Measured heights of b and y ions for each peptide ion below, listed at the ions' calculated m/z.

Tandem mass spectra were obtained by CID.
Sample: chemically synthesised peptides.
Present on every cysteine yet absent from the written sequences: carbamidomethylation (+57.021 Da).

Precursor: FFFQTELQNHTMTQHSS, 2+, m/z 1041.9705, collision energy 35
(295.144 3) (b2)
(330.141 23) (y3)
(442.213 10) (b3)
(458.199 9) (y4)
(464.701 1) (y8^2+)
(521.722 1) (y9^2+)
(559.247 38) (y5)
(570.271 8) (b4)
(585.751 5) (y10^2+)
(642.294 1) (y11^2+)
(671.319 12) (b5)
(690.288 33) (y6)
(697.330 2) (b11^2+)
(757.339 18) (y13^2+)
(762.851 3) (b12^2+)
(791.335 55) (y7)
(800.361 20) (b6)
(813.375 18) (b13^2+)
(821.368 22) (y14^2+)
(877.404 33) (b14^2+)
(913.445 26) (b7)
(928.394 75) (y8)
(968.436 19) (y16^2+)
(1155.547 14) (b9)
(1170.496 50) (y10)
(1283.580 100) (y11)
(1292.606 60) (b10)
(1393.654 43) (b11)
(1412.622 52) (y12)
(1513.670 65) (y13)
(1524.694 74) (b12)
(1625.742 38) (b13)
(1641.729 6) (y14)
(1753.800 83) (b14)
(1788.797 4) (y15)
(1890.859 1) (b15)

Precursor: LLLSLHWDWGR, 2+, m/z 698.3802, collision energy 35
(227.175 7) (b2)
(232.140 2) (y2)
(339.221 3) (b6^2+)
(340.259 4) (b3)
(360.167 4) (y5^2+)
(418.220 56) (y3)
(427.292 15) (b4)
(428.696 15) (y6^2+)
(432.261 4) (b7^2+)
(485.238 9) (y7^2+)
(528.754 26) (y8^2+)
(533.247 17) (y4)
(540.376 6) (b5)
(585.296 91) (y9^2+)
(611.324 12) (b10^2+)
(641.838 20) (y10^2+)
(677.434 74) (b6)
(719.326 52) (y5)
(856.385 100) (y6)
(863.514 17) (b7)
(969.469 29) (y7)
(978.541 47) (b8)
(1056.501 22) (y8)
(1164.620 5) (b9)
(1169.585 16) (y9)
(1221.641 4) (b10)
(1282.669 1) (y10)

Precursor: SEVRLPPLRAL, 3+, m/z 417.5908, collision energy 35
(132.102 1) (y1)
(203.139 1) (y2)
(217.082 10) (b2)
(236.629 1) (b4^2+)
(236.666 1) (y4^2+)
(285.192 5) (y5^2+)
(293.171 8) (b5^2+)
(316.150 1) (b3)
(333.719 44) (y6^2+)
(341.698 32) (b6^2+)
(359.240 1) (y3)
(390.224 7) (b7^2+)
(390.261 7) (y7^2+)
(446.766 1) (b8^2+)
(468.311 7) (y8^2+)
(472.251 8) (b4)
(472.324 8) (y4)
(517.845 100) (y9^2+)
(524.817 1) (b9^2+)
(560.335 1) (b10^2+)
(569.377 44) (y5)
(582.367 3) (y10^2+)
(585.336 25) (b5)
(666.430 4) (y6)
(682.388 1) (b6)
(779.441 1) (b7)
(779.514 1) (y7)

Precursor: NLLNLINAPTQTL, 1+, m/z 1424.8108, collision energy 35
(455.261 1) (b4)
(462.256 1) (y4)
(559.309 35) (y5)
(568.345 6) (b5)
(630.346 20) (y6)
(681.429 6) (b6)
(744.389 31) (y7)
(795.472 6) (b7)
(857.473 10) (y8)
(866.509 100) (b8)
(963.562 1) (b9)
(970.557 6) (y9)
(1064.610 5) (b10)
(1084.600 9) (y10)
(1192.668 31) (b11)
(1197.684 8) (y11)
(1293.716 39) (b12)
(1310.768 2) (y12)

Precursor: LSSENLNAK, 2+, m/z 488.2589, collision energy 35
(147.113 1) (y1)
(201.123 33) (b2)
(218.150 3) (y2)
(223.142 1) (y4^2+)
(280.164 1) (y5^2+)
(288.155 1) (b3)
(332.193 10) (y3)
(344.685 1) (y6^2+)
(388.201 12) (y7^2+)
(417.198 4) (b4)
(431.717 5) (y8^2+)
(445.277 10) (y4)
(531.241 2) (b5)
(559.320 20) (y5)
(644.325 3) (b6)
(688.362 11) (y6)
(758.368 4) (b7)
(775.394 100) (y7)
(829.405 2) (b8)
(862.427 25) (y8)

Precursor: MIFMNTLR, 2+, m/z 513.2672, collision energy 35
(175.119 2) (y1)
(245.132 23) (b2)
(252.150 1) (y4^2+)
(288.203 1) (y2)
(317.671 1) (y5^2+)
(389.251 2) (y3)
(391.205 7) (y6^2+)
(392.200 9) (b3)
(447.747 3) (y7^2+)
(503.294 11) (y4)
(523.241 1) (b4)
(634.334 12) (y5)
(637.284 2) (b5)
(738.331 1) (b6)
(781.403 100) (y6)
(851.415 1) (b7)
(894.487 5) (y7)